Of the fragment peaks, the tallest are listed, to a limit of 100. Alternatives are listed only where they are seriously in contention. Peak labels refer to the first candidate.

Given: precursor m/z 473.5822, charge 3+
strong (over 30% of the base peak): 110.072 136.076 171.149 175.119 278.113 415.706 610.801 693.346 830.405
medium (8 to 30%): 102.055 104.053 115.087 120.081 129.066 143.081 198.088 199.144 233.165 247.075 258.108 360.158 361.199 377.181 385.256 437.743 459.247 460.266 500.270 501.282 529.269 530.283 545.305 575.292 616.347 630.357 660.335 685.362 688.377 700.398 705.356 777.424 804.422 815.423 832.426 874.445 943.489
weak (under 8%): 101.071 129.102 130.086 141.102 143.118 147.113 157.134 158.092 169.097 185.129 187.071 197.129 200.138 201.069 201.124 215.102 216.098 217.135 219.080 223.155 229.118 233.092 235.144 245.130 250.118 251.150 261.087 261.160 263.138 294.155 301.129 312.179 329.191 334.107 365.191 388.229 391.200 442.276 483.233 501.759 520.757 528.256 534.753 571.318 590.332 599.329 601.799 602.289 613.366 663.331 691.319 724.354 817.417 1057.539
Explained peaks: 110.072 = immonium H; 120.081 = immonium F; 136.076 = immonium Y; 158.092 = y_1-NH3+; 171.149 = a_2+; 175.119 = y_1+; 199.144 = b_2+; 223.155 = int LH-CO; 235.144 = int VY-CO; 250.118 = int YN-CO; 251.150 = int LH; 263.138 = int VY; 278.113 = int YN; 301.129 = int HY; 312.179 = y_2+; 365.191 = int NLH; 377.181 = int VYN; 391.200 = int YNL; 415.706 = y_6++; 459.247 = y_3+; 520.757 = y_8-NH3++; 528.256 = int YNLH; 529.269 = y_8++; 530.283 = y_4+; 571.318 = b_5-H2O+; 602.289 = y_9-NH3++; 610.801 = y_9++; 660.335 = y_10++; 693.346 = y_5+; 830.405 = y_6+; 943.489 = y_7+; 1057.539 = y_8+
Rank 1: VVYNLHYAFHR [confident, 99%]
Mods: none
Calculated monoisotopic mass: 1417.7255 Da
Matched intensity: 53%
Backbone bonds with an ion: 10 of 10
Protein match: Serine aminopeptidase S33 domain-containing protein (Pden_2959, A1B699)
Neutral mass: 1417.725 Da
Order taken from the database: none

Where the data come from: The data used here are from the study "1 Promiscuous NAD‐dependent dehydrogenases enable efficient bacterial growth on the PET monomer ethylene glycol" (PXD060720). Organism of origin: Paracoccus denitrificans SD1. Conditions of this sample: material: cells. The protein sample was treated with trypsin for digestion. Instrument: Orbitrap Exploris 480; fragmentation: HCD.